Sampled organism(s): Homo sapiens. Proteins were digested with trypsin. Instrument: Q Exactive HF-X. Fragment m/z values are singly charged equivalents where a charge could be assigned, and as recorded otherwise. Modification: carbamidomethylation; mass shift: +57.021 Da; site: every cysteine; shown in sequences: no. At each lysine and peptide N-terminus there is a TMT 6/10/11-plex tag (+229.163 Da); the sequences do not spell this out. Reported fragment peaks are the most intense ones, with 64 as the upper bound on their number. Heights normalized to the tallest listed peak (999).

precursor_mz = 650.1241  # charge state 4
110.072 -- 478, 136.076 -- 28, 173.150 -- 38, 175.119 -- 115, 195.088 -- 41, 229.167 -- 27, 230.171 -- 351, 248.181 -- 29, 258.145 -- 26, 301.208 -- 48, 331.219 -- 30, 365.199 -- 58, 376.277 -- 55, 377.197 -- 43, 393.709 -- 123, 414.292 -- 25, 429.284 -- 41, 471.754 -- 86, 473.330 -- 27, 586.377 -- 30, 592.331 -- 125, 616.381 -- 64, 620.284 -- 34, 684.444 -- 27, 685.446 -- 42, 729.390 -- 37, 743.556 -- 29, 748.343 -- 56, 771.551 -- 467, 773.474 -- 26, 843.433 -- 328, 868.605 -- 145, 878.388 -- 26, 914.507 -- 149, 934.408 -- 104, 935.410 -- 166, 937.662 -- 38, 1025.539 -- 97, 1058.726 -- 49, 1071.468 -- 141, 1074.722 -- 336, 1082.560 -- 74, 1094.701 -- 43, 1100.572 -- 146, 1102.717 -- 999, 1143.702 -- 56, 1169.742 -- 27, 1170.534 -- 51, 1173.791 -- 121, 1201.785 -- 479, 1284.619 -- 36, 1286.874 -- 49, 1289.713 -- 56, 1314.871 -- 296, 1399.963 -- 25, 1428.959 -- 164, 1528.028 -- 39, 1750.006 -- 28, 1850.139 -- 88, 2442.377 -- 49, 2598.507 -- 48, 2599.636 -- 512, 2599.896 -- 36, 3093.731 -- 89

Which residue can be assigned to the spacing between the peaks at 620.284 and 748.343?
Measured gap 128.059 versus residue mass 128.059: a match to glutamine (Q).

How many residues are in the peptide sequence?
It contains 19 residues.

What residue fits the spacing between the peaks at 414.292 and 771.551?
Here the gap is 357.259, a match for lysine (K) with a TMT 6/10/11-plex tag with its residue mass of 357.258.

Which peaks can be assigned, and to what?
[(175.119, "y1 +R"), (377.197, "y3 +MA"), (620.284, "y5 +NE"), (748.343, "y6 +Q"), (934.408, "y8 +GE"), (1071.468, "y9 +H"), (1170.534, "y10 +V"), (301.208, "b1 +A"), (414.292, "b2 +L"), (771.551, "b3 +K"), (868.605, "b4 +P"), (1102.717, "b6 +PH"), (1201.785, "b7 +V"), (1314.871, "b8 +I"), (1850.139, "b13"), (743.556, "a3"), (1074.722, "a6"), (1173.791, "a7"), (1286.874, "a8"), (195.088, "int. HG"), (110.072, "Imm-H"), (230.171, "whole tag")]

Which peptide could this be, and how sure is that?
ALKPPHVILVHGEQNEMAR
Estimated confidence: very high
Next best: none close

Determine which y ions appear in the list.
y1, y3, y5, y6, y8, y9 and y10.

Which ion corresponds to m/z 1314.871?
The peak at m/z 1314.871 is b8: the first 8 residues (ALKPPHVI), charge 1+.